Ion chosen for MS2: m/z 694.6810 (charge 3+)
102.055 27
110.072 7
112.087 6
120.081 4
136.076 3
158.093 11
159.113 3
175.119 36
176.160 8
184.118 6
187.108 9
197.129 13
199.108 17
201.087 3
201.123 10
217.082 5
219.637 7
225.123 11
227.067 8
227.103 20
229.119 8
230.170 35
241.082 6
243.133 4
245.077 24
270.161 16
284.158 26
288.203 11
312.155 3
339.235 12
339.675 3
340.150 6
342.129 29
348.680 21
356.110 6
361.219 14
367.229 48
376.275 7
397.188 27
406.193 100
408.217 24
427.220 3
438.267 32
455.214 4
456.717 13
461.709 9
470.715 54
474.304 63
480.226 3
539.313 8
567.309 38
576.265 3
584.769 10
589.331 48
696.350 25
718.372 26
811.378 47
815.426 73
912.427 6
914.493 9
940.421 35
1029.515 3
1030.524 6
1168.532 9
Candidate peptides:
  (tmt)-HAEEDELDVPEDISVR | very strong, 99%
Formula: C85[13C]4H141N22[15N]O34
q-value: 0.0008
Protein match: Fibronectin type III domain-containing protein 1 (Fndc1, A0A6I8MWX0)
Organism: Mus musculus
Neutral mass: 2081.021 Da
Stretches of unproven order: S14-V15
Explained peaks: 102.055 = E immonium; 110.072 = H immonium; 112.087 = R-NH3 immonium; 158.093 = y1-NH3; 159.113 = int. SV-CO; 175.119 = y1; 184.118 = b1^2; 187.108 = int. SV; 197.129 = int. VP; 199.108 = int. PE-CO; 201.087 = int. AE; 201.123 = int. IS; 217.082 = int. ED-CO; 219.637 = b2^2; 225.123 = int. EL-H2O; 227.067 = int. ED-H2O; 227.103 = int. PE; 229.119 = int. LD; 230.170 = tag ion; 243.133 = int. EL; 245.077 = int. ED; 284.158 = b3^2; 312.155 = int. DVP; 339.235 = a1; 339.675 = b4-H2O^2; 342.129 = int. PED; 348.680 = b4^2; 361.219 = y3; 367.229 = b1; 397.188 = b5-H2O^2; 406.193 = b5^2; 408.217 = y7^2; 438.267 = b2; 455.214 = int. PEDI; 461.709 = b6-H2O^2; 470.715 = b6^2; 474.304 = y4; 539.313 = a3; 567.309 = b3; 584.769 = b8^2; 589.331 = y5; 696.350 = b4; 718.372 = y6; 811.378 = b5; 815.426 = y7; 912.427 = a6; 914.493 = y8; 940.421 = b6; 1029.515 = y9; 1168.532 = b8

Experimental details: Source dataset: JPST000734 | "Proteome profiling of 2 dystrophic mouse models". The biological source of the sample is Mus musculus. The sample: strain: C57BL/6 background; material: tibialis anterior muscle; health: mixed: healthy and Duchenne muscular dystrophy models; time: 80 weeks of age; multiplexed genotypes: wild type, mdx, mdx52 (3 mice each); fraction: IEF fraction 13. The sample was digested using trypsin. Fragment spectra were generated by HCD and measured on Q Exactive.